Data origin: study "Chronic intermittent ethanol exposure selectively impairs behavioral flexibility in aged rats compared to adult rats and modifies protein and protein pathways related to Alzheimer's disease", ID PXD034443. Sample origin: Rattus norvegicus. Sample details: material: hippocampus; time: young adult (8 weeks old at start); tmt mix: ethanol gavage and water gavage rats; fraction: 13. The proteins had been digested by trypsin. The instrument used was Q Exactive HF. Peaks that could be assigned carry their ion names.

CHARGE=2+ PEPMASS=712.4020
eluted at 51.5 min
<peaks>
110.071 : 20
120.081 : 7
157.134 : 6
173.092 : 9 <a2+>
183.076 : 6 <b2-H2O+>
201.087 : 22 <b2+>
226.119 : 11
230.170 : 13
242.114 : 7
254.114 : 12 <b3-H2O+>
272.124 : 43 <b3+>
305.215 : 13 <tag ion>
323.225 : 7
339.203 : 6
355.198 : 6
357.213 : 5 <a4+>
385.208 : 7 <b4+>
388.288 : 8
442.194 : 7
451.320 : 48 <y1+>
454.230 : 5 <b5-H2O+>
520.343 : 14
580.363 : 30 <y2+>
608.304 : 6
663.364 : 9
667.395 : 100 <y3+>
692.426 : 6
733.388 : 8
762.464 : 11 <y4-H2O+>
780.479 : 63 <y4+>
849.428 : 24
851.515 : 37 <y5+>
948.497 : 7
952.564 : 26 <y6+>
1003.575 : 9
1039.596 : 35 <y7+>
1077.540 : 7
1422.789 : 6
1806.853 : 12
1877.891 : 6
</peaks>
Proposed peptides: {"EAALSTALSEK(+304.21)": 0.99}
Modifications: a TMTpro tag on K11
Chemical formula: C55[13C]7H107N13[15N]2O22
Calculated mass: 1422.7891 Da
Share of listed intensity explained: 69%
Bond coverage: 9 of 10
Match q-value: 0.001
Observed mass: 1422.789 Da
Stretches of unproven order: E1-A2